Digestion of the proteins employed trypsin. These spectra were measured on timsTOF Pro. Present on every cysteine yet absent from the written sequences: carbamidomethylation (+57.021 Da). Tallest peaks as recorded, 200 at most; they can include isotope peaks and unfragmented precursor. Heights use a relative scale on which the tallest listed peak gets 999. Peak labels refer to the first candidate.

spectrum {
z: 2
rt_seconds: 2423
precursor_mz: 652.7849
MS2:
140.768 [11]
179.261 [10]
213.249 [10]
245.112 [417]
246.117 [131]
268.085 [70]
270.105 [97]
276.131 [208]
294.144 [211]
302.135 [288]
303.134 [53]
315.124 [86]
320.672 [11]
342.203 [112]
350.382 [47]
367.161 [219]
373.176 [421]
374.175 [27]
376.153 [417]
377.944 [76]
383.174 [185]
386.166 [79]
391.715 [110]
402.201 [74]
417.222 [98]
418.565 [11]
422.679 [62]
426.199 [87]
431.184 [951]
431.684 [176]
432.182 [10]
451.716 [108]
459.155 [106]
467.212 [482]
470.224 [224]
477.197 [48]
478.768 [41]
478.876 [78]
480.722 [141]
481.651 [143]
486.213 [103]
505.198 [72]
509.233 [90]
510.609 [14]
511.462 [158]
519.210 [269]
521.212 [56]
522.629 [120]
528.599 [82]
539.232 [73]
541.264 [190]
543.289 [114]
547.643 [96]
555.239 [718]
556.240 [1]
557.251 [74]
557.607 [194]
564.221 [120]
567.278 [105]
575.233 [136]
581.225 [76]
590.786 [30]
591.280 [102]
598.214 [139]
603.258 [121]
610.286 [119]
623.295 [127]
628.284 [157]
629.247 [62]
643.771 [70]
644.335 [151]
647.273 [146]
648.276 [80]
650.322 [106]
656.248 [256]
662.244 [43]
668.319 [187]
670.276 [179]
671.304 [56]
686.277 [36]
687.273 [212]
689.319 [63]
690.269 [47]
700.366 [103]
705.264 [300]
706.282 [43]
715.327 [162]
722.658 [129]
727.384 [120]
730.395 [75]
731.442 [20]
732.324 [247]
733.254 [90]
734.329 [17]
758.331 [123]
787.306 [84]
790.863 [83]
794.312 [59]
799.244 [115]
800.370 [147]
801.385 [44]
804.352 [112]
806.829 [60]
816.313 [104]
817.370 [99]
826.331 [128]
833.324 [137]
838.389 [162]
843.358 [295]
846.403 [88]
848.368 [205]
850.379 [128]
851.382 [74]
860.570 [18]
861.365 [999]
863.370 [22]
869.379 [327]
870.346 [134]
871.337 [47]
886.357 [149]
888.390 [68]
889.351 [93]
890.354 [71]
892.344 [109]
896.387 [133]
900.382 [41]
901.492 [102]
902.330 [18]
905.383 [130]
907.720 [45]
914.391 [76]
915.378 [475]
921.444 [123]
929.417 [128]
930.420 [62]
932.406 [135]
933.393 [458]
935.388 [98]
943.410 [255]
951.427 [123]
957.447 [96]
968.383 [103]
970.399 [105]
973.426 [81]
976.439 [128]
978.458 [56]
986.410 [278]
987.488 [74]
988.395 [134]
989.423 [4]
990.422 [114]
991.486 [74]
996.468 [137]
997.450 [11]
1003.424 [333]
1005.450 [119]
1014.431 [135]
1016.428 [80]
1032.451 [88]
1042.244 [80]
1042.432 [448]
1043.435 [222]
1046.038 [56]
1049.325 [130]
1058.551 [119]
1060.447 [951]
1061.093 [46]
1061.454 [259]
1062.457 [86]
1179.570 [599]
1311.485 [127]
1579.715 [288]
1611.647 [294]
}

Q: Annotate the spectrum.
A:
245.11 → y2 +PE
302.14 → y3 +G
373.18 → y4 +A
800.37 → y8
929.42 → y9 +E
376.15 → b3 +M[+15.9949]EV
505.20 → b4 +E
732.32 → b6 +LN
861.37 → b7 +E
932.41 → b8 +A
1003.42 → b9 +A
1060.45 → b10 +G
426.20 → y5-H2O
555.24 → y6-H2O
670.28 → y7-NH3
668.32 → b6-CH4SO
843.36 → b7-H2O
914.39 → b8-H2O
915.38 → b8-NH3
986.41 → b9-NH3
996.47 → b10-CH4SO
1042.43 → b10-H2O
477.20 → a4
643.77 → p-H2O²⁺
342.20 → internal VEL
386.17 → internal NEAA
246.12 → y2 iso1
556.24 → y6-H2O iso1
930.42 → y9 iso1
1043.44 → b10-H2O iso1
1061.45 → b10 iso1
1062.46 → b10 iso2

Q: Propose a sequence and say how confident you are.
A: M[+15.9949]EVELNEAAGPE
Confidence: confident, 99%
Not ruled out: nothing close

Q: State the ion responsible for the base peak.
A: The ion b7 gives the peak at m/z 861.365; it corresponds to the first 7 residues (MEVELNE), charge 1+.

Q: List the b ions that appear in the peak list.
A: b3, b4, b6, b7, b8, b9 and b10.

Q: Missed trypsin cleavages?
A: Count: 0.

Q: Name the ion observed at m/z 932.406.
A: The peak at m/z 932.406 comes from b8, that is, the first 8 residues (MEVELNEA), charge 1+.